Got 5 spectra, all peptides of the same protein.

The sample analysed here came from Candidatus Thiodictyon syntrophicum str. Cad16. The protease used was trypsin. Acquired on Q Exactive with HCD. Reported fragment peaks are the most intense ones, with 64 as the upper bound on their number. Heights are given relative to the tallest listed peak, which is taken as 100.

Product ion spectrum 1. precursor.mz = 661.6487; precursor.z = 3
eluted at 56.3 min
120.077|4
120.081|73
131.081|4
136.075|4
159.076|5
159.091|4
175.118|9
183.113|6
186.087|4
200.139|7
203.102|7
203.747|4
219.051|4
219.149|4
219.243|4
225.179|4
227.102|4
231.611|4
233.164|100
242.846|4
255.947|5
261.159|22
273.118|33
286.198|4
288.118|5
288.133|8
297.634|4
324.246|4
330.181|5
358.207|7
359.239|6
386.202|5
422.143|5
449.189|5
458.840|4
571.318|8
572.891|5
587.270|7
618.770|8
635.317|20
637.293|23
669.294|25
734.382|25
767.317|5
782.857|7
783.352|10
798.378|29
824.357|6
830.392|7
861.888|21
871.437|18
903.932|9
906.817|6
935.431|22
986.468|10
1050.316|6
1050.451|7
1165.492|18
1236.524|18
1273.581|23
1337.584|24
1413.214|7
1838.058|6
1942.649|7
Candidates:
* IFSANITADDHYEM[+15.9949]LAR (prob. 99%)
Annotation:
imm F: 120.081
int. SA-CO: 131.081
imm Y: 136.075
int. SA: 159.076
y1: 175.118
int. AN: 186.087
a2: 233.164
b2: 261.159
int. SAN: 273.118
int. TAD: 288.118
b3-H2O: 330.181
y3: 359.239
int. SANI: 386.202
y5-CH4SO: 571.318
y10^2+: 618.770
y5: 635.317
y11-CH4SO^2+: 637.293
y11^2+: 669.294
y6-CH4SO: 734.382
y13^2+: 782.857
y13^2+ M+1: 783.352
y6: 798.378
y15^2+: 861.888
y7-CH4SO: 871.437
y7: 935.431
y8-CH4SO: 986.468
y8: 1050.451
y9: 1165.492
y10: 1236.524
y11-CH4SO: 1273.581
y11: 1337.584

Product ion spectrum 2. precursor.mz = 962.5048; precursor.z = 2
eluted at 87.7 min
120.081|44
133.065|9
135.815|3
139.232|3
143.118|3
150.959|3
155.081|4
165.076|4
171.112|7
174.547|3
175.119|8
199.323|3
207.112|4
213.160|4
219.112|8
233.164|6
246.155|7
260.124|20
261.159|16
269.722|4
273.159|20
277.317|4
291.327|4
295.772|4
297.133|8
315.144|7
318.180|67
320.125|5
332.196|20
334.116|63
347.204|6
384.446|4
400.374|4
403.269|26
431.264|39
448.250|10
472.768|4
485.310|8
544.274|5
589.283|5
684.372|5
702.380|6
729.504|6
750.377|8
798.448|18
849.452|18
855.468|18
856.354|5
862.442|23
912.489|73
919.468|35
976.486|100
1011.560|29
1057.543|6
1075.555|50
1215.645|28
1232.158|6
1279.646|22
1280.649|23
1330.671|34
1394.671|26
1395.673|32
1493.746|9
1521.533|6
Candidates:
* VAFLVDGFVGGPGM[+15.9949]ITTAR (prob. 99%)
Annotation:
imm F: 120.081
a2: 143.118
int. GP: 155.081
b2: 171.112
y1: 175.119
int. LV: 213.160
int. AF: 219.112
int. FL-CO: 233.164
y2: 246.155
int. FL: 261.159
b3: 318.180
int. DGF: 320.125
int. AFL: 332.196
y3: 347.204
a4: 403.269
b4: 431.264
y4: 448.250
b7-H2O: 684.372
b7: 702.380
y8-CH4SO: 798.448
b8: 849.452
y9-CH4SO: 855.468
y8: 862.442
y10-CH4SO: 912.489
y9: 919.468
y10: 976.486
y11-CH4SO: 1011.560
y11-H2O: 1057.543
y11: 1075.555
y13-CH4SO: 1215.645
y13: 1279.646
y13 M+1: 1280.649
y14-CH4SO: 1330.671
y14: 1394.671
y14 M+1: 1395.673
y15: 1493.746

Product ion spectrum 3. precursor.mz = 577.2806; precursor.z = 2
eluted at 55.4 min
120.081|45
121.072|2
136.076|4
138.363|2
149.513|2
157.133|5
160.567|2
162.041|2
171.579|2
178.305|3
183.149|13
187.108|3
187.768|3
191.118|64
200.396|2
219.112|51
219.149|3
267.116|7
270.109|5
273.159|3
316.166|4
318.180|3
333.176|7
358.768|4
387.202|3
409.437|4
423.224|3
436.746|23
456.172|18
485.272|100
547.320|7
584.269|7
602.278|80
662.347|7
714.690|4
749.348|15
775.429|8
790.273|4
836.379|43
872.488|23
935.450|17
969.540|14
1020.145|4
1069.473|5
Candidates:
* AFVSFPGDADK (prob. 99%)
Annotation:
imm F: 120.081
int. VS: 187.108
a2: 191.118
b2: 219.112
int. PGD: 270.109
b3: 318.180
y3: 333.176
b4-H2O: 387.202
int. PGDAD: 456.172
y6-H2O: 584.269
y6: 602.278
y7: 749.348
y8: 836.379
y9: 935.450
Apparently also in the isolation window: AIPPIDTTIGR (2+, m/z 577.33): y5 547.320, y6 662.347, y7 775.429, y8 872.488, y9 969.540

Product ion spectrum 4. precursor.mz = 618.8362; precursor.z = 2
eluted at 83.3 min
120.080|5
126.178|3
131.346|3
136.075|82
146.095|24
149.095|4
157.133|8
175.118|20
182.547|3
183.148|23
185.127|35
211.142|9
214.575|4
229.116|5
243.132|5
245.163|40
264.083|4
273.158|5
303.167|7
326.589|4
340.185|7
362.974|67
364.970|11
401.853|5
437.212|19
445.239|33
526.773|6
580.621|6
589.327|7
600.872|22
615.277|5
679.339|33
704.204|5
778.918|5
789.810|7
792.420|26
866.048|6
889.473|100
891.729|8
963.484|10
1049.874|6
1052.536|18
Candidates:
* IAYPIELFDR (prob. 99%)
Annotation:
imm F: 120.080
imm Y: 136.075
a2: 157.133
y1: 175.118
int. PI-CO: 183.148
b2: 185.127
int. PI: 211.142
int. IE: 243.132
int. PIE: 340.185
y3: 437.212
b4: 445.239
y8^2+: 526.773
y5: 679.339
y6: 792.420
y7: 889.473
y8: 1052.536

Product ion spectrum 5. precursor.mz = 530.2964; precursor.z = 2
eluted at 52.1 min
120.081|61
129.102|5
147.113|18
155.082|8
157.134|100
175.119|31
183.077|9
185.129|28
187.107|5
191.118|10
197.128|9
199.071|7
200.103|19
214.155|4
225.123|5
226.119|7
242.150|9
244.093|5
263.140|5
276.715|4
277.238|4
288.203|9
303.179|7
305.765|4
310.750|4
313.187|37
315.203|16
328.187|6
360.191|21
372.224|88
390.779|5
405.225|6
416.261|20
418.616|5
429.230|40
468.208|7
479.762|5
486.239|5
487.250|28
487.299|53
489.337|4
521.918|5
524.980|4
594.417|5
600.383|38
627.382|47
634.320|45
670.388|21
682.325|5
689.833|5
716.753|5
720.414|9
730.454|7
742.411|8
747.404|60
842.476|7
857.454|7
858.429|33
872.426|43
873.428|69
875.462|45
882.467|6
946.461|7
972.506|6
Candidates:
* AIQLFDGPAK (prob. 99%)
Annotation:
imm F: 120.081
y1-H2O: 129.102
y1: 147.113
int. GP: 155.082
a2: 157.134
b2: 185.129
int. IQ-CO: 214.155
int. GPA: 226.119
int. IQ: 242.150
b3: 313.187
y3: 315.203
y4: 372.224
y8-H2O^2+: 429.230
y5: 487.250
y6: 634.320
y7: 747.404
y8-H2O: 857.454
y8-NH3: 858.429
y8: 875.462
Apparently also in the isolation window: FTRPPTGDILAIQR (3+, m/z 528.97): y1 175.119, y2 303.179, b3 405.225, y3 416.261, y4 487.299, y5 600.383, b8 872.426

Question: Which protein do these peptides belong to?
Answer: Ribulose bisphosphate carboxylase (cbbM, H9ZYN0).

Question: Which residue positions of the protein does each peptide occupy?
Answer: IAYPIELFDR (85-94), AIQLFDGPAK (134-143), IFSANITADDHYEMLAR (229-245), VAFLVDGFVGGPGMITTAR (260-278), AFVSFPGDADK (438-448).

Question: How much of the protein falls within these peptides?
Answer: 67 of 464 residues; coverage 14%.